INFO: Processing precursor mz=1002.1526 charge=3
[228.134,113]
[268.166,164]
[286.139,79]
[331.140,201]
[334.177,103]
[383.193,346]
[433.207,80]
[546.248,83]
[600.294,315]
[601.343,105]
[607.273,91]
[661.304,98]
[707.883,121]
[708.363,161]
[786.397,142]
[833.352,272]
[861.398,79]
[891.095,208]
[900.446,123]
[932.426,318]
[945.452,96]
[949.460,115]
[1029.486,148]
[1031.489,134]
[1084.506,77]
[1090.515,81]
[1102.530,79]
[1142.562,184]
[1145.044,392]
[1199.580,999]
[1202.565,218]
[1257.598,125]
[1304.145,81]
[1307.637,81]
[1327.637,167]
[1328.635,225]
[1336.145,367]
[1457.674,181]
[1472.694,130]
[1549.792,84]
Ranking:
1. GIYPAVDPLDSTSTM(ox)LQPAVVGDEH(cam)YR	30%
2. GIYPAVDPLDSTSTM(ox)LQPAVVGDE(cam)HYR	5%
The doubt is over which residue is modified.
Measured neutral mass: 3003.436 Da
Fragment ions for the first candidate:
[228.134,113] unknown
[268.166,164] int PAV
[286.139,79] int AVD
[331.140,201] unknown
[334.177,103] b3+
[383.193,346] int PAVD
[433.207,80] unknown
[546.248,83] unknown
[600.294,315] y10++
[601.343,105] b6+
[607.273,91] unknown
[661.304,98] y4+
[707.883,121] unknown
[708.363,161] unknown
[786.397,142] unknown
[833.352,272] y6+
[861.398,79] unknown
[891.095,208] y24+++
[900.446,123] unknown
[932.426,318] y7+
[945.452,96] y25+++
[949.460,115] unknown
[1029.486,148] unknown
[1031.489,134] y8+
[1084.506,77] y9-H2O+
[1090.515,81] unknown
[1102.530,79] y9+
[1142.562,184] unknown
[1145.044,392] y20++
[1199.580,999] y10+
[1202.565,218] y21++
[1257.598,125] unknown
[1304.145,81] y24-CH4SO++
[1307.637,81] unknown
[1327.637,167] y11+
[1328.635,225] y11+ isotope
[1336.145,367] y24++
[1457.674,181] unknown
[1472.694,130] unknown
[1549.792,84] unknown

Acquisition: Protein digestion was performed with trypsin. Acquisition details: instrument Q Exactive, fragmentation HCD.